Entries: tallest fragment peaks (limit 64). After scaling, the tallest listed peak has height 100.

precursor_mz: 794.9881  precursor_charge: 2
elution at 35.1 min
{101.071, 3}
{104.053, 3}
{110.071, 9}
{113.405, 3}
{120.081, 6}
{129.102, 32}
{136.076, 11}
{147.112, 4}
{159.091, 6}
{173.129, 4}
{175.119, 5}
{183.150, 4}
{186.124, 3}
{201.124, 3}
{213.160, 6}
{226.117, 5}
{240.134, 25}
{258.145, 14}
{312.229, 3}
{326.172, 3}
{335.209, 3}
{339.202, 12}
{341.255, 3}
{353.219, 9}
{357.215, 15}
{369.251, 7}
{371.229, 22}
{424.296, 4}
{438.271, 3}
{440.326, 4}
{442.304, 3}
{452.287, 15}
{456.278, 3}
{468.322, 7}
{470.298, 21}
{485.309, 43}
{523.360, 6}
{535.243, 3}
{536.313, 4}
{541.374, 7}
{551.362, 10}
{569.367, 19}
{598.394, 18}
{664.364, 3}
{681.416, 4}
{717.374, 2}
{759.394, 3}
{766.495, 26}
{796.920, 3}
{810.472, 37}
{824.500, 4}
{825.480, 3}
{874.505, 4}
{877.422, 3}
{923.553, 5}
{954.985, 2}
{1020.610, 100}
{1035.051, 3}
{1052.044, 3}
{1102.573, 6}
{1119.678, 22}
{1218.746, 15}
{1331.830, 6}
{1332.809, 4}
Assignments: 147.112 -> y1, 485.309 -> y4, 598.394 -> y5, 810.472 -> y7, 923.553 -> y8, 1020.610 -> y9, 1119.678 -> y10, 1218.746 -> y11, 1331.830 -> y12, 258.145 -> b2, 371.229 -> b3, 470.298 -> b4, 569.367 -> b5, 129.102 -> y1-H2O, 240.134 -> b2-H2O, 353.219 -> b3-H2O, 452.287 -> b4-H2O, 442.304 -> a4, 541.374 -> a5, 213.160 -> internal-IV, 226.117 -> internal-PQ, 312.229 -> internal-IVV, 326.172 -> internal-IPD, 339.202 -> internal-IPQ, 341.255 -> internal-KIV, 440.326 -> internal-KIVV, 664.364 -> internal-PDIPQL, 101.071 -> imm. Q
First choice: EKIVVPIPDIPQLK
Chance of being right: 99%
PTMs: none
Elemental formula: C75H129N17O20
Error: +1.0 ppm
Bond coverage: 9 of 13
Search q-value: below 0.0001
From protein: beta-galactosidase (Amuc_0824, B2UQC2)
Observed mass: 1587.962 Da
Order taken from the database: E1-K2, P8-D9, P11-L13

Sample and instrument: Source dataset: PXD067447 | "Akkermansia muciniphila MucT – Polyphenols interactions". Derived from Akkermansia muciniphila ATCC BAA-835. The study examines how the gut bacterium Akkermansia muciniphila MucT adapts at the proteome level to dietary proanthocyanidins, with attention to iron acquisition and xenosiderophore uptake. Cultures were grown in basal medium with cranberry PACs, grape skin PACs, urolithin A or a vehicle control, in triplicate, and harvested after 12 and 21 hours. Sample conditions: strain: MucT (ATCC BAA-835); material: cells; medium: basal medium; treatment: vehicle control; time: 12 h. Proteins were digested with trypsin. Recorded with HCD fragmentation (instrument: Orbitrap Exploris 480).